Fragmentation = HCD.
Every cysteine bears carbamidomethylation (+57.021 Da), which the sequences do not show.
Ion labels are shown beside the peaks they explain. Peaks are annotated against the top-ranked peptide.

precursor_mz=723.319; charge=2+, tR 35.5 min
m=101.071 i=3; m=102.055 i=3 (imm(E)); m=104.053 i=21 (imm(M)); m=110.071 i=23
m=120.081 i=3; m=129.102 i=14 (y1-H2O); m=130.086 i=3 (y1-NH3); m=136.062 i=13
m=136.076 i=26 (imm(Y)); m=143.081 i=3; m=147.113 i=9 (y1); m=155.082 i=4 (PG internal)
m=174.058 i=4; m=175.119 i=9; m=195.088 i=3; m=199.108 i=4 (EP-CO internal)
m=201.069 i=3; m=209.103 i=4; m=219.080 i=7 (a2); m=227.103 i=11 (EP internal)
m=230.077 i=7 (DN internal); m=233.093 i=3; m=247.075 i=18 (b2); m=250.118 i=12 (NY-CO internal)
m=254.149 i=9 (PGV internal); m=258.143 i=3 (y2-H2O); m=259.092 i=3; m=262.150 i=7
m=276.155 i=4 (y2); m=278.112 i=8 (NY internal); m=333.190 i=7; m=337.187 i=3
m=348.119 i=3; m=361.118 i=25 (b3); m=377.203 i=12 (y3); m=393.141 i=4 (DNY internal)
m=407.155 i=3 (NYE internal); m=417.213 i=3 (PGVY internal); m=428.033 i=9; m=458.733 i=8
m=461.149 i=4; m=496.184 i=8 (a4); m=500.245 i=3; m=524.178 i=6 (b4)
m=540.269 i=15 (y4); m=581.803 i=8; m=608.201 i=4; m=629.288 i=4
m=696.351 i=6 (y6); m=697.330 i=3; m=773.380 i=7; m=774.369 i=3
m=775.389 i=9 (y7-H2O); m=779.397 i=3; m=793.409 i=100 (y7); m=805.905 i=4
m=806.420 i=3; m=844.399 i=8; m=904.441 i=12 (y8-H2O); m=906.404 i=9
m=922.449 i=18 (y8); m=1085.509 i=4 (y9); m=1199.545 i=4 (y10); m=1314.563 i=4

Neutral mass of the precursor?
1444.623 Da, obtained as 2 × (m/z − 1.00728).

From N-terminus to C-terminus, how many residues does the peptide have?
It contains 12 residues.

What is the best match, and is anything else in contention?
MDNYEPGVYTEK
Conf.: high
Other possibilities: none

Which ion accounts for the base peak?
The signal at m/z 793.409 corresponds to y7, namely the last 7 residues (PGVYTEK), charge 1+.